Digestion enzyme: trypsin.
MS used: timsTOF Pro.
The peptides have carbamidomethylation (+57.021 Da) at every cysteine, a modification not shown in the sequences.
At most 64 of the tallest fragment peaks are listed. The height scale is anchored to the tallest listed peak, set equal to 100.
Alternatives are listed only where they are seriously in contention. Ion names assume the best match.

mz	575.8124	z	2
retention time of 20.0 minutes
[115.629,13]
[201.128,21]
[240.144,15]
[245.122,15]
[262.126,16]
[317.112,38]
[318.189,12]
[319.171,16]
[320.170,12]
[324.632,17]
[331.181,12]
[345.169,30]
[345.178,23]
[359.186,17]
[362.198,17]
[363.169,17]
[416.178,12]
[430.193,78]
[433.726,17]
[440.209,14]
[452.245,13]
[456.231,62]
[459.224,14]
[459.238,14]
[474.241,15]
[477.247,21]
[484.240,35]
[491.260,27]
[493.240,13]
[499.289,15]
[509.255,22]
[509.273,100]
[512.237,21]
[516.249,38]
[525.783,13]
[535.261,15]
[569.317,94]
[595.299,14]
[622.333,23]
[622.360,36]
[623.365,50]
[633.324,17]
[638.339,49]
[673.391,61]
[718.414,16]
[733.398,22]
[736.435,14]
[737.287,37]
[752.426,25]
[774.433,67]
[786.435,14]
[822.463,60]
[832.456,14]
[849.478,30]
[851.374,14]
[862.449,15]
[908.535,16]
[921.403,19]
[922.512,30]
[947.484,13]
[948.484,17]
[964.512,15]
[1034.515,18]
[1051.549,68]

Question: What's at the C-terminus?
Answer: K, that is, lysine.

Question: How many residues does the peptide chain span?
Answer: A total of 10 residues.

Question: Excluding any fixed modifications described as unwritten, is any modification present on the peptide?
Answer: The answer is no.

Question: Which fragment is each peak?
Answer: 362.198: y3; 509.273: y4; 622.360: y5; 849.478: y7; 964.512: y8; 1051.549: y9; 416.178: b4; 345.178: y3-NH3; 491.260: y4-H2O; 718.414: y6-NH3; 832.456: y7-NH3; 947.484: y8-NH3; 474.241: y8-NH3 2+; 1034.515: y9-NH3; 512.237: b5-NH3; 317.112: internal SDN; 363.169: internal FNT; 430.193: internal SDNL

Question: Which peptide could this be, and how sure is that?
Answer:
1. VSDNLIFNTK: 0.99

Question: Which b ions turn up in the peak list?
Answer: b4.

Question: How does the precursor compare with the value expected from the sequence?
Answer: Theoretical m/z = 575.8088, thus error = +6.3 ppm.

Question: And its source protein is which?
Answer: Inosine-5'-monophosphate dehydrogenase (PBANKA_0821700, A0A509AIS9), residues 497 to 506.